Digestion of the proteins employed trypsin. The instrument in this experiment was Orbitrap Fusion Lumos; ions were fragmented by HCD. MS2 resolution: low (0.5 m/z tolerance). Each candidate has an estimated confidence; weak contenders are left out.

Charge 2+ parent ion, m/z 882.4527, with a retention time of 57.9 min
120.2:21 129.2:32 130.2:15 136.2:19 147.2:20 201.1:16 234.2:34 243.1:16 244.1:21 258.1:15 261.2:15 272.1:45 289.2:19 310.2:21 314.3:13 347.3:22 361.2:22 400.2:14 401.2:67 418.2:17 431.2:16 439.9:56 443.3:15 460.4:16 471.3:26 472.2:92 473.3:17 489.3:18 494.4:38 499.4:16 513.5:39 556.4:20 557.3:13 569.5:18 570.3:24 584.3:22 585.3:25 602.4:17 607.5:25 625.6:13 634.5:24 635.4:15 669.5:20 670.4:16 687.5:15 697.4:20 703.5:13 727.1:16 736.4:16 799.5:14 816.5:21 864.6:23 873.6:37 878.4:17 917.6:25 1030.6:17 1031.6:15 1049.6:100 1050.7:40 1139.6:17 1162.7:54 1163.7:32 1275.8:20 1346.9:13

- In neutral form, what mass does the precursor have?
  Computed: 1762.891 Da. Method: (m/z − 1.00728) × 2.

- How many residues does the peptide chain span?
  The peptide is 15 residues long.

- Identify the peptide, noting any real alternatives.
  QC[+57.0215]EALLGQQELFLSK
Confidence: 99%
Could also be: none in contention

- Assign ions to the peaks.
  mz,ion
147.2,y1
234.2,y2
347.3,y3
494.4,y4
607.5,y5
736.4,y6
864.6,y7
1049.6,y9
1162.7,y10
1275.8,y11
1346.9,y12
289.2,b2
418.2,b3
489.3,b4
602.4,b5
129.2,y1-H2O
272.1,b2-NH3
400.2,b3-H2O
401.2,b3-NH3
471.3,b4-H2O
472.2,b4-NH3
584.3,b5-H2O
585.3,b5-NH3
697.4,b6-H2O
1139.6,b10-H2O
261.2,a2
687.5,a6
873.6,prec-H2O^2
120.2,F immonium
473.3,b4-NH3 M+1
1050.7,y9 M+1
1163.7,y10 M+1

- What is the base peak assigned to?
  It is y9 at m/z 1049.6: the last 9 residues (GQQELFLSK), charge 1+.